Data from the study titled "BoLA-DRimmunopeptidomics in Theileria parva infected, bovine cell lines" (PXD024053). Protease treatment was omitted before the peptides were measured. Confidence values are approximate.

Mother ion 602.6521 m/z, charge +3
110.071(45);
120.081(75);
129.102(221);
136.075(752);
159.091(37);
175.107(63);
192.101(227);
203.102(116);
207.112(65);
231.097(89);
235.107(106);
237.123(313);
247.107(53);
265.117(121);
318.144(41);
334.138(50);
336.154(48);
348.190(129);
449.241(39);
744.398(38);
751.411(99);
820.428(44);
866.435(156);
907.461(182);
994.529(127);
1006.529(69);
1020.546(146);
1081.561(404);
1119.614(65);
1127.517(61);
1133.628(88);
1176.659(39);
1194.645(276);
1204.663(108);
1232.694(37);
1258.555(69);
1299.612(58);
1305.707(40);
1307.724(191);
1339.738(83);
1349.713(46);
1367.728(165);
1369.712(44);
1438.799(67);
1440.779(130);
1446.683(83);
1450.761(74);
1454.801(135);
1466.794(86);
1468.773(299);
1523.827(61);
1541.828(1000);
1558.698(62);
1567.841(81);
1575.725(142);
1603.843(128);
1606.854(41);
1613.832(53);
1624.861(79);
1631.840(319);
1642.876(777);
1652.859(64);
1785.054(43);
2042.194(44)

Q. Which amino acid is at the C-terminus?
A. Glycine, G.

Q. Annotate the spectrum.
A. 175.107 [y2 +VG], 751.411 [y7], 866.435 [y8 +D], 994.529 [y9 +K], 1081.561 [y10 +S], 1194.645 [y11 +L], 1307.724 [y12 +L], 1454.801 [y13 +F], 1541.828 [y14 +S], 1642.876 [y15 +T], 265.117 [b2 +YT], 1369.712 [b12], 1468.773 [b13 +V], 1631.840 [b14 +Y], 1523.827 [y14-18], 1624.861 [y15-18], 247.107 [b2-18], 334.138 [b3-18], 1450.761 [b13-18], 1613.832 [b14-18], 237.123 [a2], 1440.779 [a13], 1603.843 [a14], 207.112 [int(SF-28)], 235.107 [int(SF)], 318.144 [int(TSF-18)], 336.154 [int(TSF)], 348.190 [int(SFL)], 449.241 [int(TSFL)], 120.081 [imm F], 136.075 [imm Y]

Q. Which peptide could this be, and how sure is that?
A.
#1 YTSFLLSKDGRTVYVG: very high, 99%

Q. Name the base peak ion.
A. m/z 1541.828 is y14: the last 14 residues (SFLLSKDGRTVYVG), charge 1+.

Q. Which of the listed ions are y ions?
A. y2, y7, y8, y9, y10, y11, y12, y13, y14 and y15.

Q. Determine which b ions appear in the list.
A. b2, b12, b13 and b14.